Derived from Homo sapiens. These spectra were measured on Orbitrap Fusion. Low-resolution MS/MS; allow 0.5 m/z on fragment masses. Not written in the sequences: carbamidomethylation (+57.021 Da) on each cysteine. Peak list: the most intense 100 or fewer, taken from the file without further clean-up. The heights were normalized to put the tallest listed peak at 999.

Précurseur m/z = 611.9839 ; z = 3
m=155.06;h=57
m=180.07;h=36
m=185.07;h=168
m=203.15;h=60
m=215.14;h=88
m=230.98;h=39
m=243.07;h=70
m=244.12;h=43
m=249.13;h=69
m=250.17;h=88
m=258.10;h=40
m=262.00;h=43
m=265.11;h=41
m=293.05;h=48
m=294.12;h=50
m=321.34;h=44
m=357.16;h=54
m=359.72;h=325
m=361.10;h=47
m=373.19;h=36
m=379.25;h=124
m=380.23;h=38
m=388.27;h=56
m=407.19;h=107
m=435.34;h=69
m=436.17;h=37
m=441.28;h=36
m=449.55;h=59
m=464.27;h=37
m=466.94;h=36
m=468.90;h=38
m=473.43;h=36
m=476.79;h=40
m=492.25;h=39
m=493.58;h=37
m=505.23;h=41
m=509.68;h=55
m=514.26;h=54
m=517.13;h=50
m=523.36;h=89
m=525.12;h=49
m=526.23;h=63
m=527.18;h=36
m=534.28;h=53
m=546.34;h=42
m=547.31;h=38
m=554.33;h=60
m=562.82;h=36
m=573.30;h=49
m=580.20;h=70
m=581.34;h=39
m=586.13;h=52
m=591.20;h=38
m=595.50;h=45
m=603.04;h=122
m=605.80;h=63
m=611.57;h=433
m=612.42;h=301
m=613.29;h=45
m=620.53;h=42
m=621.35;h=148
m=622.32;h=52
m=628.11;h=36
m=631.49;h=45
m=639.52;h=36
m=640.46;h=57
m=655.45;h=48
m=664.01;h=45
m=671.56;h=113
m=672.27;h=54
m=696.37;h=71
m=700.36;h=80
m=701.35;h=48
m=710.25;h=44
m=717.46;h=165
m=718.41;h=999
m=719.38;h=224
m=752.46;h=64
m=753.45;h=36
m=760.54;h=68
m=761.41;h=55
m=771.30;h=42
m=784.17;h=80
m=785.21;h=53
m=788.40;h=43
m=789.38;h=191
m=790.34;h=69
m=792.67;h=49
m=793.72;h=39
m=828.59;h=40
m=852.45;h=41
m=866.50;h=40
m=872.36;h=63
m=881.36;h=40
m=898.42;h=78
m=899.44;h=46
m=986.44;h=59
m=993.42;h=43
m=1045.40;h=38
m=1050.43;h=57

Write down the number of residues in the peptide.
A total of 15 residues.

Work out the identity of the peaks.
185.07: y1+; 435.34: y3+; 621.35: y5+; 718.41: y6+; 359.72: y6++; 789.38: y7+; 1050.43: y9+; 671.56: y11++; 250.17: b2+; 379.25: b3+; 492.25: b4+; 655.45: b5+; 898.42: b7+; 1045.40: b8+; 523.36: b8++; 700.36: b12++ or y6-H2O+; 380.23: b3+ M+1; 622.32: y5+ M+1; 719.38: y6+ M+1; 790.34: y7+ M+1; 899.44: b7+ M+1

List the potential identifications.
LK(+8)EIYENM(ox)APGENK(+8)R(+10)
Probability: 0.99